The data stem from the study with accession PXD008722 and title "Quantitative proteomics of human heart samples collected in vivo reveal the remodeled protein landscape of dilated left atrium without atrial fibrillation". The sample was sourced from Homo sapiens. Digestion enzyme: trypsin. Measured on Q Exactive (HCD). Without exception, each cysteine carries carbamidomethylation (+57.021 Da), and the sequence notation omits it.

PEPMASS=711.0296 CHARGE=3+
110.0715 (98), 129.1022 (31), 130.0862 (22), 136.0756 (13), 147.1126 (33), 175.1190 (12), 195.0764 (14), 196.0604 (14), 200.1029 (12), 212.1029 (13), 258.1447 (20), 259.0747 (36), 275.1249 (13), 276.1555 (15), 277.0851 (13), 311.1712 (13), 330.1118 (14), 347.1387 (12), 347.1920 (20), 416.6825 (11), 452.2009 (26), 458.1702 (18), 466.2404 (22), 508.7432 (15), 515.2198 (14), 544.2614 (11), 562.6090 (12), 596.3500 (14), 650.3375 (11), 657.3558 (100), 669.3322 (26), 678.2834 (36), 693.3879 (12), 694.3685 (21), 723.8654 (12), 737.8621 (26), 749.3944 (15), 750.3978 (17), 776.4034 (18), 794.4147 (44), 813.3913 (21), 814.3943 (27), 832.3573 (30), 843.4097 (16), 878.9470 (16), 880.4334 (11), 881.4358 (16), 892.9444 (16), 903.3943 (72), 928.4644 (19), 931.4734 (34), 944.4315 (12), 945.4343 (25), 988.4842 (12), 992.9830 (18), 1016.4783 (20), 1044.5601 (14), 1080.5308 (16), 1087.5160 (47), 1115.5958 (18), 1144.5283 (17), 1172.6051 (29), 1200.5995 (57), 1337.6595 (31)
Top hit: RDQN[Deamidated]YPGAIAIHHPNVAEK, probability 65%; or RDQ[Deamidated]NYPGAIAIHHPNVAEK, probability 35%
Same sequence; the site is what is uncertain.
Source protein: Protease 1 (P15636) | Position in protein: 342-360 | Organism: Achromobacter lyticus
Peak annotations for the leading candidate: 147.1126 = y1, 276.1555 = y2, 347.1920 = y3, 657.3558 = y6, 794.4147 = y7, 931.4734 = y8, 466.2404 = y8²⁺, 1044.5601 = y9, 1115.5958 = y10, 515.2198 = b4, 678.2834 = b5, 832.3573 = b7, 416.6825 = b7²⁺, 903.3943 = b8, 452.2009 = b8²⁺, 1016.4783 = b9, 508.7432 = b9²⁺, 1087.5160 = b10, 544.2614 = b10²⁺, 1200.5995 = b11, 1337.6595 = b12, 669.3322 = b12²⁺, 737.8621 = b13²⁺, 843.4097 = b15²⁺, 892.9444 = b16²⁺, 928.4644 = b17²⁺, 992.9830 = b18²⁺, 129.1022 = y1-H2O, 130.0862 = y1-NH3, 258.1447 = y2-H2O, 776.4034 = y7-H2O, 988.4842 = a9, 1172.6051 = a11, 212.1029 = internal-PN, 275.1249 = internal-HH, 311.1712 = internal-PNV, 110.0715 = imm. H, 136.0756 = imm. Y